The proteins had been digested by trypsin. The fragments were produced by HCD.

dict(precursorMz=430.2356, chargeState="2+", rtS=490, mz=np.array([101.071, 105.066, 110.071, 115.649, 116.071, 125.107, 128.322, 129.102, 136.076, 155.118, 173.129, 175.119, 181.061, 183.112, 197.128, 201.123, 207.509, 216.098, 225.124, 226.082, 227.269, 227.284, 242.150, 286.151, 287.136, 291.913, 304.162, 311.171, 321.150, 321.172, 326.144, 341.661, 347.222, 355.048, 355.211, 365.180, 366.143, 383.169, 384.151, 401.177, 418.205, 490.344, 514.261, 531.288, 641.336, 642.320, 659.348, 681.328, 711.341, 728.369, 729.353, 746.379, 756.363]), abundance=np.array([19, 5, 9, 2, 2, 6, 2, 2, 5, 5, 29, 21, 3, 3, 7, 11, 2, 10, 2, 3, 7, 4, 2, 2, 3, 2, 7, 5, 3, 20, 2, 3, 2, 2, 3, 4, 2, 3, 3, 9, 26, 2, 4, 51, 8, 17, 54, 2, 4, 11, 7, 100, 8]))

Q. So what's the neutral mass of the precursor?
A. The expression (m/z − 1.00728) × 2 evaluates to 858.457 Da.

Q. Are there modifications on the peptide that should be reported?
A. The answer is no.

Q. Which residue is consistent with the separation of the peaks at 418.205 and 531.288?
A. Gap 113.083: leucine or isoleucine (L/I), residue mass 113.084.

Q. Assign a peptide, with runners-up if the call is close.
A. LSQLNER, probability 99%

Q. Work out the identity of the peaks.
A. imm(Q) (101.071) | a2+ (173.129) | y1+ (175.119) | b2-H2O+ (183.112) | b2+ (201.123) | internal SQ (216.098) | internal QL (242.150) | y2-H2O+ (286.151) | y2-NH3+ (287.136) | y2+ (304.162) | b3-H2O+ (311.171) | y5-H2O++ (321.172) | y6-NH3++ (365.180) | y3-NH3+ (401.177) | y3+ (418.205) | y4-NH3+ (514.261) | y4+ (531.288) | y5-H2O+ (641.336) | y5-NH3+ (642.320) | y5+ (659.348) | y6-H2O+ (728.369) | y6-NH3+ (729.353) | y6+ (746.379)